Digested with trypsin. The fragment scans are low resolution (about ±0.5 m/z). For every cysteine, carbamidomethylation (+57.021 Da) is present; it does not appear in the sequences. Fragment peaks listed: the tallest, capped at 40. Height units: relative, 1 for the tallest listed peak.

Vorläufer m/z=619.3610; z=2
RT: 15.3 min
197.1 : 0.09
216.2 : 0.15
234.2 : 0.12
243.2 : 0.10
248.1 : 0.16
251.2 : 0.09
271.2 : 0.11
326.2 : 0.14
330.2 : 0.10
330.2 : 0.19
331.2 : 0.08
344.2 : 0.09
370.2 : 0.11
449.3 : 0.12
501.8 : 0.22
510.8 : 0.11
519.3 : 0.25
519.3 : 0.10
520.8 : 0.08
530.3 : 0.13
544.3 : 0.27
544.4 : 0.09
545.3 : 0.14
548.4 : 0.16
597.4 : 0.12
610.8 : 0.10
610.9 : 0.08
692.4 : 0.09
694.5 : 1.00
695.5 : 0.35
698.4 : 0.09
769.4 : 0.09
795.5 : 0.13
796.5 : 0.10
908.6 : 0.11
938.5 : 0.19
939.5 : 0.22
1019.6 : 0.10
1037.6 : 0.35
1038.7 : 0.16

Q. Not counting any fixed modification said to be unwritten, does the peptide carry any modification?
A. No, there is none to report.

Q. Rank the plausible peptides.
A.
1) SIELTPHIISK - 0.99

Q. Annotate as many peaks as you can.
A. 694.5 (y6), 1037.6 (y9), 695.5 (y6 13C), 544.3 (b5), 519.3 (y9^2), 330.2 (b3), 1038.7 (y9 13C), 216.2 (y2-H2O), 795.5 (y7), 234.2 (y2), 597.4 (y5), 908.6 (y8), 1019.6 (y9-H2O)

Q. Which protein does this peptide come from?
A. Multifunctional protein URA2 (URA2, P07259), residues 2116 to 2126.